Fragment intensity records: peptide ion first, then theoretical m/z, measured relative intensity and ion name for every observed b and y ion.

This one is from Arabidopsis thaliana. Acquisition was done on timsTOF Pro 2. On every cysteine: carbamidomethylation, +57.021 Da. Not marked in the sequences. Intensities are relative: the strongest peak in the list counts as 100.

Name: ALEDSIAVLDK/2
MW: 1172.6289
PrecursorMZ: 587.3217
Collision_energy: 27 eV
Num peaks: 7
474.292 100 y4
545.329 63 y5
658.413 52 y6
700.351 13 b7
745.445 74 y7
860.472 19 y8
989.515 58 y9

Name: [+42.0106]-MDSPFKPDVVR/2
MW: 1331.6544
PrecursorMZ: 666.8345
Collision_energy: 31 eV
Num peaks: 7
376.117 88 b3
488.283 58 y4
585.336 100 y5
620.238 41 b5
713.430 21 y6
860.499 41 y7
957.552 63 y8

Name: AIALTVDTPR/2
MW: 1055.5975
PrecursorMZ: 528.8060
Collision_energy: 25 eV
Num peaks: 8
256.166 41 b3
373.219 67 y3
470.297 78 b5
488.246 41 y4
587.315 50 y5
688.362 100 y6
801.446 58 y7
872.484 79 y8